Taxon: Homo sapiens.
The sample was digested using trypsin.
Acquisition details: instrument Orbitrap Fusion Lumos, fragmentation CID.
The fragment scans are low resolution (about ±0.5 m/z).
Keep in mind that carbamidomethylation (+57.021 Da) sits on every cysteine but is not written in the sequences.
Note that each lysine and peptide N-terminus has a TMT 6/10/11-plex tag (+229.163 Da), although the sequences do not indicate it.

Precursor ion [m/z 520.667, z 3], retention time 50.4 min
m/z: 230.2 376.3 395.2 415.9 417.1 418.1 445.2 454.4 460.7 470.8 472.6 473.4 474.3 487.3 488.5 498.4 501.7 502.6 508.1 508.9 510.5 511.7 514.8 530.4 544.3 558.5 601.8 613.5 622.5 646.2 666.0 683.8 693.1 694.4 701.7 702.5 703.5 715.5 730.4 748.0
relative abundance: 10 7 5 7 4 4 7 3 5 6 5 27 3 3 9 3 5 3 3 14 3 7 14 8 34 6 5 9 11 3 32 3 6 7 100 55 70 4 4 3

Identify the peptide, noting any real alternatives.
SQVWKPK
Assignment confidence: 99%

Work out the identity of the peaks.
ion	m/z
y1+	376.3
b2+	445.2
y2+	473.4
y2+ 13C	474.3
y4++	508.9
prec-H2O+++	514.8
b3+ or b5++	544.3
y5++	558.5
y6++	622.5
b4+	730.4

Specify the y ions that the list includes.
y1, y2, y4, y5 and y6.

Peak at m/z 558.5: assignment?
m/z 558.5 is y5++: the last 5 residues (VWKPK), charge 2+.